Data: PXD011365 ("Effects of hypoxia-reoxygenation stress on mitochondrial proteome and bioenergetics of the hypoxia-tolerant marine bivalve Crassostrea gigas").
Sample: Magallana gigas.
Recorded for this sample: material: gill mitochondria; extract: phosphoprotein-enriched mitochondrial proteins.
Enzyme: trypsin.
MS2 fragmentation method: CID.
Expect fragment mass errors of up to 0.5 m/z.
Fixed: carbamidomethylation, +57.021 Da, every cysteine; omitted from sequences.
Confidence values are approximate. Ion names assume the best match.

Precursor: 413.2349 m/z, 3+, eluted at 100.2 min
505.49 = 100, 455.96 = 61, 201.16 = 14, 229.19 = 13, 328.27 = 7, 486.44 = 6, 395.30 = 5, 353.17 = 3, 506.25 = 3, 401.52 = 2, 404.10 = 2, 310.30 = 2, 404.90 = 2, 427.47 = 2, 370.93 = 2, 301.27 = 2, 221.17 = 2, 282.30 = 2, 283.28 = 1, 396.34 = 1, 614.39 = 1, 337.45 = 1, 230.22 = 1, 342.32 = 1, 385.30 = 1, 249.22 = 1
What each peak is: y(8)^2+ at 455.96; y(9)^2+ at 505.49; b(2) at 229.19; b(3) at 328.27; b(3)-H2O at 310.30; a(2) at 201.16
First choice: DLVGIDTLVHR - 90%
Formula: C54H92N16O17
Monoisotopic mass: 1236.6826 Da
Matched intensity: 83%
Backbone bonds with an ion: 2 of 10
Neutral mass: 1236.683 Da
Residues the ladder does not order: D1-L2, G4-R11